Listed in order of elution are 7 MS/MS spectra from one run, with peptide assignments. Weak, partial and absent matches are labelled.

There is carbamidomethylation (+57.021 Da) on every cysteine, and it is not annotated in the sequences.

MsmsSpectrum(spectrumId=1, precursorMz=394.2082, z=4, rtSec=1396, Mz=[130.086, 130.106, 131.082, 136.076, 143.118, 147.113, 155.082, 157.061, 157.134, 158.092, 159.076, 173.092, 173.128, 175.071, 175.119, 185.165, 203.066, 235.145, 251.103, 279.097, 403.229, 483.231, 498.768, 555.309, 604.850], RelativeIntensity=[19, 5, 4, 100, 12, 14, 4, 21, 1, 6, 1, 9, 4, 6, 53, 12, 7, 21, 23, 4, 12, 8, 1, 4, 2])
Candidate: SN[Deamidated]YVLKGHRDVQ[Deamidated]R, 0.98
Annotated peaks:
175.119 → y(1)
403.229 → y(3)
498.768 → y(8)(2+)
555.309 → y(9)(2+)
604.850 → y(10)(2+)
203.066 → b(2)
158.092 → y(1)-NH3
175.071 → a(2)
251.103 → int N[Deamidated]Y-CO
279.097 → int N[Deamidated]Y
136.076 → imm Y

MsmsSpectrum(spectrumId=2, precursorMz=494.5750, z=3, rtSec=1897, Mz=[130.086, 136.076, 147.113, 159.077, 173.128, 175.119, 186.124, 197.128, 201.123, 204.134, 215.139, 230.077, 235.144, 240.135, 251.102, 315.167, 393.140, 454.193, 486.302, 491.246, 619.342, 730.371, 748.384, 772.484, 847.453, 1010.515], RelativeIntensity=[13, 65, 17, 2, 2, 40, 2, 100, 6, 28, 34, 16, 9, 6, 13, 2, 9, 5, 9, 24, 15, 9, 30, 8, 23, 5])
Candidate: Q[Deamidated]INDYVEKGTQ[Deamidated]GK, 0.60 or QIN[Deamidated]DYVEKGTQ[Deamidated]GK, 0.35
Same sequence; the site is what is uncertain.
Annotated peaks under the best match:
147.113 → y(1)
204.134 → y(2)
491.246 → y(5)
619.342 → y(6)
748.384 → y(7)
847.453 → y(8)
1010.515 → y(9)
130.086 → y(1)-NH3
186.124 → y(2)-H2O
315.167 → y(3)-H2O
730.371 → y(7)-H2O
454.193 → b(4)-H2O
215.139 → a(2)
159.077 → int GT
230.077 → int ND
393.140 → int NDY
136.076 → imm Y

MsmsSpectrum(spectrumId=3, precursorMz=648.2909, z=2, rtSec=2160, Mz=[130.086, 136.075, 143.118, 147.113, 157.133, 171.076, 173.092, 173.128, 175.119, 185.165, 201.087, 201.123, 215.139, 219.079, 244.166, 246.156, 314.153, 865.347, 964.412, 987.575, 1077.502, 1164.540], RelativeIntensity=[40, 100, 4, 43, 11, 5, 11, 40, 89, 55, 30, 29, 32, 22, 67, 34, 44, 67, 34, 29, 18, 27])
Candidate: MSLVNSRCQ[Deamidated]EA, 0.65 or MSLVN[Deamidated]SRCQEA, 0.30
Same sequence; the site is what is uncertain.
Annotated peaks under the best match:
865.347 → y(7)
964.412 → y(8)
1164.540 → y(10)
219.079 → b(2)
1077.502 → b(9)
201.087 → y(2)-H2O
314.153 → b(3)-H2O

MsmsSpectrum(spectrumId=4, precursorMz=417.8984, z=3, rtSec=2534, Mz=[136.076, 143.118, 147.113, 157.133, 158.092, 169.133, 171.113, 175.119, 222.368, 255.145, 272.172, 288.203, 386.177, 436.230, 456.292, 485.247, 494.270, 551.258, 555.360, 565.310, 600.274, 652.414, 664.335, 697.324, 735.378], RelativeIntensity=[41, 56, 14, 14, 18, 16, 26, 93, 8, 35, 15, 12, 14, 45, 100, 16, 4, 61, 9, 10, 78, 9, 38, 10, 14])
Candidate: NRN[Deamidated]VN[Deamidated]PVALPR, 0.50 or N[Deamidated]RNVN[Deamidated]PVALPR, 0.50
Same sequence; the site is what is uncertain.
Annotated peaks under the best match:
175.119 → y(1)
272.172 → y(2)
456.292 → y(4)
555.360 → y(5)
652.414 → y(6)
386.177 → b(3)
485.247 → b(4)
600.274 → b(5)
697.324 → b(6)
158.092 → y(1)-NH3
255.145 → y(2)-NH3
143.118 → int VA-CO
171.113 → int VA

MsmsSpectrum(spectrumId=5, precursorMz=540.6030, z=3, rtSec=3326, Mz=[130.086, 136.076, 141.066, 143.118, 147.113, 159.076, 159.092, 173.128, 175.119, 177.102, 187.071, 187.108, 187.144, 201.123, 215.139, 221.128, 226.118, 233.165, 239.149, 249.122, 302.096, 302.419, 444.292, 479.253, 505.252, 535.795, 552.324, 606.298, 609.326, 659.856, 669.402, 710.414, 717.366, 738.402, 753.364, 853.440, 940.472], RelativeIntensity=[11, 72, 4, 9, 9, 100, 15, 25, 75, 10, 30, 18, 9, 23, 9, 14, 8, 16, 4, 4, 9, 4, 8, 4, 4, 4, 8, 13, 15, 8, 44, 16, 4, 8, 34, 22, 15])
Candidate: N[Deamidated]AN[Deamidated]TFISPQQRWR, 0.95
Annotated peaks:
175.119 → y(1)
479.253 → y(7)(2+)
535.795 → y(8)(2+)
609.326 → y(9)(2+)
659.856 → y(10)(2+)
717.366 → y(11)(2+)
187.071 → b(2)
302.096 → b(3)
853.440 → y(6)-NH3
940.472 → y(7)-NH3
159.076 → a(2)
173.128 → int IS-CO
201.123 → int IS
221.128 → int TF-CO
226.118 → int PQ
249.122 → int TF
159.092 → imm W

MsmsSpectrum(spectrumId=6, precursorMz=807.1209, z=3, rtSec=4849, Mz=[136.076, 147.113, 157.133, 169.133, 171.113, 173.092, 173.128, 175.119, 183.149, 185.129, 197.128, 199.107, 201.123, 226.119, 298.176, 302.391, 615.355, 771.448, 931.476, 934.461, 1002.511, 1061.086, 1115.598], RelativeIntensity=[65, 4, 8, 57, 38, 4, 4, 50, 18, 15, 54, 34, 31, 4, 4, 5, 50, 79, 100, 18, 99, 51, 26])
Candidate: VPTPQAIRAAQGLLACGVAQGALR as its M+1 isotope, 0.90
Annotated peaks:
175.119 → y(1)
615.355 → y(6)
771.448 → y(8)
931.476 → y(9)
1002.511 → y(10)
1115.598 → y(11)
1061.086 → y(21)(2+)
197.128 → b(2)
298.176 → b(3)
169.133 → a(2)
157.133 → int AI-CO
171.113 → int GL
185.129 → int AI
199.107 → int PT
226.119 → int PQ

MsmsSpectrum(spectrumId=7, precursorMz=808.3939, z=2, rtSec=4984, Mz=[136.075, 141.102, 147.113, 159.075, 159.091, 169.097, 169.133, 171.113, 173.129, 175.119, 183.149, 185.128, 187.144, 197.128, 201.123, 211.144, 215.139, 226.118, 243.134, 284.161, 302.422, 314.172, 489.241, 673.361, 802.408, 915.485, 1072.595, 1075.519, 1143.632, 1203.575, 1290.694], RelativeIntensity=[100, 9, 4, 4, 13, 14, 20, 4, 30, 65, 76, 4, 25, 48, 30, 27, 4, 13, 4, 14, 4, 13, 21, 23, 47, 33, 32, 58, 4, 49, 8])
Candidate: DSPIQCIQ[Deamidated]AIAENR, 0.99
Annotated peaks:
175.119 → y(1)
489.241 → y(4)
673.361 → y(6)
802.408 → y(7)
915.485 → y(8)
1075.519 → y(9)
1203.575 → y(10)
314.172 → int IQ[Deamidated]A

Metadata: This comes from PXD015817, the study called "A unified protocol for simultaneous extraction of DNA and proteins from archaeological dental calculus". Organism(s): Homo sapiens. The study tests a unified protocol that extracts DNA and proteins together from archaeological dental calculus, against standard DNA-only and protein-only (FASP) protocols. Calculus from several individuals of differing age and preservation was extracted with both protein protocols at two starting weights (2 mg and 10 mg) and analysed by LC-MS/MS. Recorded for this sample: material: archaeological dental calculus. Digested with trypsin. The experiment used Q Exactive as its mass spectrometer.